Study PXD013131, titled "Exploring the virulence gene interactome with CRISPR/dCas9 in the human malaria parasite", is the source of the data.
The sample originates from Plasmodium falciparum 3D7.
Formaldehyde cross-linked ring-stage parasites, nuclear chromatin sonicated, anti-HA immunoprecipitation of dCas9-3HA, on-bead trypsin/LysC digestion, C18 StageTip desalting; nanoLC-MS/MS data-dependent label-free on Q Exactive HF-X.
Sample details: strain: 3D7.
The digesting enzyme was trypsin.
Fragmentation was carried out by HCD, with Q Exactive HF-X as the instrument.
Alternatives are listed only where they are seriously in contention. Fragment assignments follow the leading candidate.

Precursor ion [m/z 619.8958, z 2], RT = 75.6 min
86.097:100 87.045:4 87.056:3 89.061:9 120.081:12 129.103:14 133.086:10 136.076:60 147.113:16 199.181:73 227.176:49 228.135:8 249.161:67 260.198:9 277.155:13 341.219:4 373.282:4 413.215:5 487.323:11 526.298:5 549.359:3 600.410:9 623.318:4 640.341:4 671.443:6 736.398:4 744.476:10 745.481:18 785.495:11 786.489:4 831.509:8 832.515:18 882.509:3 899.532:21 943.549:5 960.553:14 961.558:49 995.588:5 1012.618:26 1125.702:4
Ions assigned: 147.113 = y1+ +K, 260.198 = y2+ +L, 373.282 = y3+ +L, 487.323 = y4+ +N, 600.410 = y5+ +I, 671.443 = y6+ +A, 785.495 = y7+ +N, 899.532 = y8+ +N, 1012.618 = y9+ +L, 1125.702 = y10+ +L, 227.176 = b2+ +IL, 129.103 = y1-H2O+, 882.509 = y8-NH3+, 995.588 = y9-NH3+, 199.181 = a2+, 228.135 = internal LN, 341.219 = internal LLN, 413.215 = internal LNNA, 86.097 = imm L/I, 87.056 = imm N
Rank 1: ILLNNAINLLK [secure]
Molecular formula: C57H103N15O15
Monoisotopic mass: 1237.7758 Da
Error: +1.0 ppm
Intensity explained: 54%
Order not shown by the fragments: none